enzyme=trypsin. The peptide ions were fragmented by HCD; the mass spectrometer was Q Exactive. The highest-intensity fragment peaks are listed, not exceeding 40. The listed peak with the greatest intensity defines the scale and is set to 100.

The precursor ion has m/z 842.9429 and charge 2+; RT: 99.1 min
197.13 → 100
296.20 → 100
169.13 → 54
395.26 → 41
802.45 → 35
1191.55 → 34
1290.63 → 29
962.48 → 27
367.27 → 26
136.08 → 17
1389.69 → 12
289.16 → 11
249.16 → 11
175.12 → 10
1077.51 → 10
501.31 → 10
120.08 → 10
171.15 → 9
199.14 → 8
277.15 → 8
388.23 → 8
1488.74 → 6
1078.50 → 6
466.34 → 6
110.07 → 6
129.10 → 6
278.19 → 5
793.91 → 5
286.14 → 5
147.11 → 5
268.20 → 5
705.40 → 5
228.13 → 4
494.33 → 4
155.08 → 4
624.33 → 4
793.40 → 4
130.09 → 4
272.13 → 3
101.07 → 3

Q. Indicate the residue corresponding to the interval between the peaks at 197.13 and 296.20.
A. Measured gap 99.07 versus residue mass 99.07: a match to valine (V).

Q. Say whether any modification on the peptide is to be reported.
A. Yes, this peptide has carbamidomethylation on C8.

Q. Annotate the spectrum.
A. 120.08 (immonium F), 155.08 (PG internal), 169.13 (a2), 171.15 (VV-CO internal), 175.12 (y1), 197.13 (b2), 199.14 (VV internal), 268.20 (a3), 272.13 (y2-NH3), 278.19 (b3-H2O), 289.16 (y2), 296.20 (b3), 367.27 (a4), 388.23 (y3), 395.26 (b4), 466.34 (a5), 494.33 (b5), 501.31 (y4), 624.33 (PVVVND internal), 705.40 (y6), 793.40 (y14^2), 793.91 (y14^2+i), 802.45 (y7), 962.48 (y8), 1077.51 (y9), 1191.55 (y10), 1290.63 (y11), 1389.69 (y12)

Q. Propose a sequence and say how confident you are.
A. VPVVVNDC[Carbamidomethyl]PGFLVNR, probability 0.99

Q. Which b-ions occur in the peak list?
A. b2, b3, b4 and b5.

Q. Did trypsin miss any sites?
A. No missed sites.

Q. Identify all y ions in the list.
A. y1, y2, y3, y4, y6, y7, y8, y9, y10, y11, y12 and y14.